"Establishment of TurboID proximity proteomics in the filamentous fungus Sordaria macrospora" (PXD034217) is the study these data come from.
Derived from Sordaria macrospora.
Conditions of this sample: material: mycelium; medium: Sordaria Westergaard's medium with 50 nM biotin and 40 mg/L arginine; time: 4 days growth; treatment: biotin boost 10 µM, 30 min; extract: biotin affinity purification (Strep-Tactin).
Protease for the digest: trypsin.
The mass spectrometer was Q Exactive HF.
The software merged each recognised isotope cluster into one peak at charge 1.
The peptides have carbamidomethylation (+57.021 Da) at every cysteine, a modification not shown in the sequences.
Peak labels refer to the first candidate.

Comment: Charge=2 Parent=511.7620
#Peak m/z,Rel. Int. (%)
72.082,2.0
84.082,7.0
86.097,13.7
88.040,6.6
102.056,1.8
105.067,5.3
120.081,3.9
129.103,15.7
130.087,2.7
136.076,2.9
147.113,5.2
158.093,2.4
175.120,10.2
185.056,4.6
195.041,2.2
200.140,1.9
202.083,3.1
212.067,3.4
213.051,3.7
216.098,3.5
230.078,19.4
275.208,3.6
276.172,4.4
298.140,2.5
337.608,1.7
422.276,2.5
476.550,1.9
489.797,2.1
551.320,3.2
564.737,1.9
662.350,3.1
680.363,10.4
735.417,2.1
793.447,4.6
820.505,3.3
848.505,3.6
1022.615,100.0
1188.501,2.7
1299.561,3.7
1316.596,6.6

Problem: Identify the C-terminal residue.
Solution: Lysine (K).

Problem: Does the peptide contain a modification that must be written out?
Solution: No, there is none to report.

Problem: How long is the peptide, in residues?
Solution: The peptide is 8 residues long.

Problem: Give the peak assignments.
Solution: 230.08 = b(2)+, 129.10 = y(1)-H2O+, 86.10 = immonium L/I, 680.36 = y(5)+, 84.08 = immonium K-NH3, 88.04 = a(1)+, 147.11 = y(1)+, 793.45 = y(6)+, 120.08 = immonium F, 213.05 = b(2)-NH3+, 275.21 = y(2)+, 212.07 = b(2)-H2O+, 551.32 = y(4)+, 202.08 = a(2)+, 662.35 = y(5)-H2O+, 130.09 = y(1)-NH3+, 422.28 = y(3)+, 102.06 = immonium E

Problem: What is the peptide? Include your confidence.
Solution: DNIEEFKK, 99%

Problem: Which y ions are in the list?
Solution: y1, y2, y3, y4, y5 and y6.

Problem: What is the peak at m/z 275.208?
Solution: The peak at m/z 275.208 is y(2)+: the last 2 residues (KK), charge 1+.

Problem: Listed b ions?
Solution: b2.

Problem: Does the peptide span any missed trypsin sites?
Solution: The missed-cleavage count is 1, with no cut after K7.